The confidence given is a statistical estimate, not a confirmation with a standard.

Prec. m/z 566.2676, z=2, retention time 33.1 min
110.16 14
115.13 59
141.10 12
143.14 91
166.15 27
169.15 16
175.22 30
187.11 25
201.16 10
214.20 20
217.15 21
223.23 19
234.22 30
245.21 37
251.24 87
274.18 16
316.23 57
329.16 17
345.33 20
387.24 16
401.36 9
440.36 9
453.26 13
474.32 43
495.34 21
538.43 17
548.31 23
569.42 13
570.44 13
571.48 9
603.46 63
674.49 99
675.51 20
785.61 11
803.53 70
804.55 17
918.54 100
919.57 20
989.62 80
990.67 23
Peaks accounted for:
y1	175.22
y2	274.18
y3	345.33
y4	474.32
y5	603.46
y6	674.49
y7	803.53
y8	918.54
y9	989.62
y9²⁺	495.34
b2	143.14
b3	214.20
b4	329.16
b5-H2O	440.36
a2	115.13
y6 13C	675.51
y7 13C	804.55
y8 13C	919.57
y9 13C	990.67
Sequences that fit:
1. AAADEAEEAVR, very strong, 99%
PTMs: none; Chemical formula: C45H74N14O20; Monoisotopic mass: 1130.5204 Da; Explained intensity: 63%; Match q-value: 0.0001; From protein: Chaperone protein DnaK (dnaK, Q9RY23); Precursor neutral mass: 1130.521 Da; Order not fixed by the main ion series: none

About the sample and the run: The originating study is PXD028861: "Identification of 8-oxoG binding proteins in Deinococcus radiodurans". The sample was prepared from Deinococcus radiodurans R1 = ATCC 13939 = DSM 20539. Enzyme used for proteolysis: trypsin. Fragmentation | HCD. Fragment tolerance: 0.5 m/z.